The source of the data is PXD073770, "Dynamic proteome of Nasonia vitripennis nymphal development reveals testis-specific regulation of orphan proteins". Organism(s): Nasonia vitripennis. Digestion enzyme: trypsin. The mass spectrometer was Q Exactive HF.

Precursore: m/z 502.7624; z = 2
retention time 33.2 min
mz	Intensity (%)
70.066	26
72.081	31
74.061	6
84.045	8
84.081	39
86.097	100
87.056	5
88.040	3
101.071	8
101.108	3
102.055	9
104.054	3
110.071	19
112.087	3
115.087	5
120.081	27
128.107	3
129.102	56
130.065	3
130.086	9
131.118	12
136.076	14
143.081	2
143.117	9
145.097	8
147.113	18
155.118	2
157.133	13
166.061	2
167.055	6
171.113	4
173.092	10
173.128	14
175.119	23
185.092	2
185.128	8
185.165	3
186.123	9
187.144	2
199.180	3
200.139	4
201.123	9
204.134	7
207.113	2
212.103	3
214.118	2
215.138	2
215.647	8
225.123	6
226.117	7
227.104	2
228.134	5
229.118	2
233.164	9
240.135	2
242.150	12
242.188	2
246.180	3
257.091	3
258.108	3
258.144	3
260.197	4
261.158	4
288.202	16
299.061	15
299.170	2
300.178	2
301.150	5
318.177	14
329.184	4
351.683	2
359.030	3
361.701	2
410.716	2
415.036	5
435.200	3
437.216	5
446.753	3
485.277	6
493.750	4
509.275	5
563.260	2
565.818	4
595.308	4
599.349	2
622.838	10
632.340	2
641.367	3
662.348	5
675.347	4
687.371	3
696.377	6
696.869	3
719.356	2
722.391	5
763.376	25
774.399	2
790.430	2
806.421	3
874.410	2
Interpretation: LQSLQMER - 95%
Modified residues: none
Chemical formula: C41H73N13O14S
Intensity explained: 26%
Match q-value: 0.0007
Residues the ladder does not order: L1-Q2, M6-E7
Peak annotations:
86.097: L/I immonium
763.376: y6
175.119: y1
242.150: b2
102.055: E immonium
84.045: E-H2O immonium
101.071: Q immonium
225.123: b2-NH3
437.216: y7-H2O²⁺
329.184: b3
112.087: R-NH3 immonium
104.054: M immonium
435.200: y3
563.260: y4
874.410: y7-NH3